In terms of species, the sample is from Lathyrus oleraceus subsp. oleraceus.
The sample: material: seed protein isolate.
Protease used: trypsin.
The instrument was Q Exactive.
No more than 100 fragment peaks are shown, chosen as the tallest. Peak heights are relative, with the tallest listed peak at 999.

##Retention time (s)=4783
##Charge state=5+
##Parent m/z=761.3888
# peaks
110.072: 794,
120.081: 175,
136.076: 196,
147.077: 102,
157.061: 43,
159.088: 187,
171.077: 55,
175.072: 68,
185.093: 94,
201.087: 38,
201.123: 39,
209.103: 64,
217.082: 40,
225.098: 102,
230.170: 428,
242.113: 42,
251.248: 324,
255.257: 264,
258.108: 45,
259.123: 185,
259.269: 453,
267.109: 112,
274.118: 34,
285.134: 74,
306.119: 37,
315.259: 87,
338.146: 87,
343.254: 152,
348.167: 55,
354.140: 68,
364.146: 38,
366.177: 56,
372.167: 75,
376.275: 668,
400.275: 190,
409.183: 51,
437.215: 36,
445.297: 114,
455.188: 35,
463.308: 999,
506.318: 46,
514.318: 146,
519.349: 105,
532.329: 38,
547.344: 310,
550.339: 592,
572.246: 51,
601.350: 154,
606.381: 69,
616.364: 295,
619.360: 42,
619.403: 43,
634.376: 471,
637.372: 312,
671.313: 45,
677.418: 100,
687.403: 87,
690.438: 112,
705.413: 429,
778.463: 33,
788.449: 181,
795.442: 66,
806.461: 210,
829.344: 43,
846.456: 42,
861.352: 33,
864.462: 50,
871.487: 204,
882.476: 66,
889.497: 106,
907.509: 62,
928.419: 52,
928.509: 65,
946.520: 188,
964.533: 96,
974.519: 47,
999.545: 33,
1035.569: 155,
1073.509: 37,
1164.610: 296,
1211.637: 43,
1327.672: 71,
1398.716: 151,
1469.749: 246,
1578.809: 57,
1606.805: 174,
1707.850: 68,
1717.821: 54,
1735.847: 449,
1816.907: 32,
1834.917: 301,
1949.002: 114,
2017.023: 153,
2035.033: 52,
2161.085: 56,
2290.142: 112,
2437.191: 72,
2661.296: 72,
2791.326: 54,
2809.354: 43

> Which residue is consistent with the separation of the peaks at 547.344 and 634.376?
The difference is 87.032, which corresponds to serine (S), residue mass 87.032.

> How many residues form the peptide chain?
A total of 32 residues.

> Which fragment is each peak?
imm(H): 110.07
imm(F): 120.08
imm(Y): 136.08
int. SS-CO: 147.08
int. SS-H2O: 157.06
int. SS: 175.07
int. AE: 201.09
int. LS: 201.12
int. AH: 209.10
int. SE: 217.08
int. HS: 225.10
tag ion: 230.17
int. GAE: 258.11
int. HE: 267.11
int. SW: 274.12
int. FH: 285.13
a_1: 315.26
int. AHE: 338.15
b_1: 343.25
int. HEV-H2O: 348.17
int. HSE: 354.14
int. HEV: 366.18
int. SFH: 372.17
y_1: 376.28
b_2: 400.28
int. AAHE: 409.18
int. AHEV: 437.22
y_2-H2O: 445.30
y_2: 463.31
a_3: 519.35
y_3-H2O: 532.33
b_3: 547.34
y_3: 550.34
a_4: 606.38
b_4-H2O: 616.36
y_4-H2O: 619.36
b_4: 634.38
y_4: 637.37
a_5: 677.42
b_5-H2O: 687.40
b_5: 705.41
a_6: 778.46
b_6-H2O: 788.45
y_6: 795.44
b_6: 806.46
y_7-H2O: 864.46
y_7: 882.48
b_7-H2O: 889.50
b_7: 907.51
b_8-H2O: 946.52
b_8: 964.53
b_9: 1035.57
b_10: 1164.61
y_10: 1211.64
b_11: 1327.67
b_12: 1398.72
b_13: 1469.75
a_14: 1578.81
b_14: 1606.81
a_15: 1707.85
b_15: 1735.85
b_16-H2O: 1816.91
b_16: 1834.92
b_18-H2O: 2017.02
b_18: 2035.03
b_20-H2O: 2290.14
b_21-H2O: 2437.19
b_23-H2O: 2661.30

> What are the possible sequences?
1. (tmt)-IGFSATTGAEYAAHEVLSWSFHSELSGTSSSK(tmt) (99%)

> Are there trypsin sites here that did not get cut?
Missed cleavages: none.